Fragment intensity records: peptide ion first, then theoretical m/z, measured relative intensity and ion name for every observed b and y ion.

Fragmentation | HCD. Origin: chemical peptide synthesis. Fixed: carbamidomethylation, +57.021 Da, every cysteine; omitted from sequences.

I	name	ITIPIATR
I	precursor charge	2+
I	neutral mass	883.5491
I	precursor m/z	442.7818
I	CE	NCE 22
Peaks
(215.139, 23) b2
(279.174, 33) y5 2+
(328.223, 2) b3
(335.716, 26) y6 2+
(347.204, 2) y3
(460.288, 2) y4
(557.341, 100) y5
(670.425, 16) y6
(771.472, 6) y7

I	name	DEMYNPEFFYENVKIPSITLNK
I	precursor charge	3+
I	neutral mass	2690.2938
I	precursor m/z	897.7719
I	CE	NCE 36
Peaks
(147.113, 4) y1
(245.077, 100) b2
(261.156, 17) y2
(374.240, 7) y3
(376.117, 30) b3
(386.732, 1) y7 2+
(475.287, 11) y4
(539.181, 3) b4
(588.372, 2) y5
(675.404, 2) y6
(759.930, 2) y13 2+
(772.456, 31) y7
(833.464, 3) y14 2+
(885.540, 6) y8
(906.998, 4) y15 2+
(971.520, 1) y16 2+
(1013.635, 6) y9
(1020.046, 11) y17 2+
(1077.068, 2) y18 2+
(1112.704, 1) y10
(1226.747, 2) y11

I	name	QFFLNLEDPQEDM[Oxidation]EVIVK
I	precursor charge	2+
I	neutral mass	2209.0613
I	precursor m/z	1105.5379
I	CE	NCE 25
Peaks
(147.113, 8) y1
(246.181, 16) y2
(276.134, 14) b2
(359.265, 24) y3
(423.203, 30) b3
(458.334, 5) y4
(536.287, 11) b4
(650.330, 10) b5
(734.412, 3) y6
(763.414, 16) b6
(837.898, 6) y14 2+
(892.456, 14) b7
(894.440, 8) y15 2+
(967.974, 17) y16 2+
(978.481, 3) y8
(1007.483, 36) b8
(1041.509, 5) y17 2+
(1203.593, 100) y10
(1318.620, 63) y11
(1447.662, 54) y12
(1560.746, 21) y13
(1674.789, 24) y14
(1787.873, 10) y15
(1851.811, 5) b15